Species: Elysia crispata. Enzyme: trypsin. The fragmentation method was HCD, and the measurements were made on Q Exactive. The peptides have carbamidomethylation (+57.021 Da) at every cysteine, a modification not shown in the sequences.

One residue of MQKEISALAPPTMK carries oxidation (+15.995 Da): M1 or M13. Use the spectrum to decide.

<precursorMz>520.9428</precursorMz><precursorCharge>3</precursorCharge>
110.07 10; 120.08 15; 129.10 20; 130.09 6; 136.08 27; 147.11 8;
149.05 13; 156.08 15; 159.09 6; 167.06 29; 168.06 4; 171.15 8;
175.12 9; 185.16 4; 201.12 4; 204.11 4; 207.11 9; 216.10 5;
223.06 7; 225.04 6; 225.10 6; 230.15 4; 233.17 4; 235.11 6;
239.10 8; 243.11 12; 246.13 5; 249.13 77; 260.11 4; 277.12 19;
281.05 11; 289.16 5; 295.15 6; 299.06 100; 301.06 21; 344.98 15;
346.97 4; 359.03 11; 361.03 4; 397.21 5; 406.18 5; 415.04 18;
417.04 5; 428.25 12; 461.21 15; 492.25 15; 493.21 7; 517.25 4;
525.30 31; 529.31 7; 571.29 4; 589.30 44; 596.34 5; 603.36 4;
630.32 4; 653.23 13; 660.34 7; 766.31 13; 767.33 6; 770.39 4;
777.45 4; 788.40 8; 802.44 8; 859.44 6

The site turns out to be M13: MQKEISALAPPTM(+15.99)K. For y4 at 492.25, y5 at 589.30 and b7 at 788.40, M13 gives a match and placement on M1 gives none.

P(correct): 0.99
Matched peaks: y1-H2O = 129.10 | y1-NH3 = 130.09 | y1 = 147.11 | y2-CH4SO = 230.15 | b2 = 260.11 | y2-NH3 = 277.12 | y5²⁺ = 295.15 | y4-CH4SO = 428.25 | y4 = 492.25 | b4 = 517.25 | y5-CH4SO = 525.30 | y5-H2O = 571.29 | y5 = 589.30 | y6-CH4SO = 596.34 | y6 = 660.34 | b7-H2O = 770.39 | b7 = 788.40